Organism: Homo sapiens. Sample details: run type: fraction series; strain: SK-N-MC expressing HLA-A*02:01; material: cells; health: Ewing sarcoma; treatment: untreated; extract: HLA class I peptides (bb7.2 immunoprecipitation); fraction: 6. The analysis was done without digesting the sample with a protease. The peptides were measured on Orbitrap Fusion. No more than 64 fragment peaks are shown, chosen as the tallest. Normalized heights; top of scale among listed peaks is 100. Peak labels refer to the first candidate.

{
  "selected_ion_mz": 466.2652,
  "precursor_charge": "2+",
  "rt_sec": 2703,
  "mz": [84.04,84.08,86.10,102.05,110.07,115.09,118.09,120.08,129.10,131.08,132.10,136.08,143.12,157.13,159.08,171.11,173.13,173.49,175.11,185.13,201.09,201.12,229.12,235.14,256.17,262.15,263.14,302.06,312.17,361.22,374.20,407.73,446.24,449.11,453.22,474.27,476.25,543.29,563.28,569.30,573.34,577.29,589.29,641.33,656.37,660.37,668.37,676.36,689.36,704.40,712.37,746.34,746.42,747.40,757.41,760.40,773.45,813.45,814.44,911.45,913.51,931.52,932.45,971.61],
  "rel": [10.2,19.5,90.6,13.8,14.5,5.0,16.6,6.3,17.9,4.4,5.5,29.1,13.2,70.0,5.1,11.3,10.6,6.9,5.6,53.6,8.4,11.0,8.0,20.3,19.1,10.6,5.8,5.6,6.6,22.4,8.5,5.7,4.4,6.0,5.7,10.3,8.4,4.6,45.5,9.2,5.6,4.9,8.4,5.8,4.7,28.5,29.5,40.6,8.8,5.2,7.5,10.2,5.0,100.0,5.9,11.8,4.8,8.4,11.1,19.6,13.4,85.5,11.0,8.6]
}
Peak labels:
118.09 → y1 +V
361.22 → y3 +SR
476.25 → y4 +D
563.28 → y5 +S
676.36 → y6 +L
747.40 → y7 +A
374.20 → y7²⁺
185.13 → b2 +AL
256.17 → b3 +A
814.44 → b8
407.73 → b8²⁺
157.13 → a2
931.52 → prec
173.13 → int. LS-CO
201.12 → int. LS
86.10 → imm. L/I
Candidates:
1. ALALSDSRV (99%)
Modifications: none; Molecular formula: C39H70N12O14; Calculated mass: 930.5134 Da; Precursor error: +2.6 ppm; Share of listed intensity explained: 55%; Backbone bonds with an ion: 6 of 8; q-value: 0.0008; Source protein: Sphingomyelin phosphodiesterase (SMPD1, P17405)